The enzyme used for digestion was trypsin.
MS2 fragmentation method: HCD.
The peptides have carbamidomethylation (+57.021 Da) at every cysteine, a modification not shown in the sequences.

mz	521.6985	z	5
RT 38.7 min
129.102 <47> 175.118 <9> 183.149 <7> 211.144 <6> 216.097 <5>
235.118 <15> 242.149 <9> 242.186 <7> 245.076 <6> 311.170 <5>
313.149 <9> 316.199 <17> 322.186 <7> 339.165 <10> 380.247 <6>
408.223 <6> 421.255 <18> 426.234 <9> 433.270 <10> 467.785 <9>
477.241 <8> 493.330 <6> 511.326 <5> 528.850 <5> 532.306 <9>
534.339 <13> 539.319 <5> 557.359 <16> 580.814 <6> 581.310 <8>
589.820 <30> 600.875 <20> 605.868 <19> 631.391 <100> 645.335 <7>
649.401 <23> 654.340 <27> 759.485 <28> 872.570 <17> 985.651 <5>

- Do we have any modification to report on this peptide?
  None.

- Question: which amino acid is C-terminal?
  Residue: arginine (R).

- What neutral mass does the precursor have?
  It is 2603.456 Da, since (m/z − 1.00728) × 5 gives that value.

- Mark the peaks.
  175.118 (y1), 322.186 (y2), 421.255 (y3), 534.339 (y4), 631.391 (y5), 316.199 (y5^2), 759.485 (y6), 380.247 (y6^2), 872.570 (y7), 985.651 (y8), 493.330 (y8^2), 528.850 (y9^2), 557.359 (y10^2), 600.875 (y11^2), 649.401 (y12^2), 433.270 (y12^3), 129.102 (b2^2), 467.785 (b8^2), 532.306 (b9^2), 589.820 (b10^2), 654.340 (b11^2), 580.814 (b10-18^2), 645.335 (b11-18^2), 183.149 (int. PL-28), 211.144 (int. PL), 216.097 (int. SGA), 235.118 (int. PH), 242.149 (int. GAL), 242.186 (int. LK), 245.076 (int. ED), 313.149 (int. PSGA), 426.234 (int. PSGAL), 539.319 (int. PSGALL)

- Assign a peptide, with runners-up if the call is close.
  KKKPHLMAEDEPSGALLKPLVFR
Confidence in the match: 0.99

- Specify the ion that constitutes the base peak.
  m/z 631.391 represents y5, namely the last 5 residues (PLVFR), charge 1+.

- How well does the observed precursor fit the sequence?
  The m/z calculates to 521.6997, so the error is -2.3 ppm.

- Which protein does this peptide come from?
  Probable tubulin polyglutamylase TTLL2 (TTLL2, Q9BWV7), residues 68 to 90.

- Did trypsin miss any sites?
  2 found, after K1 and K2.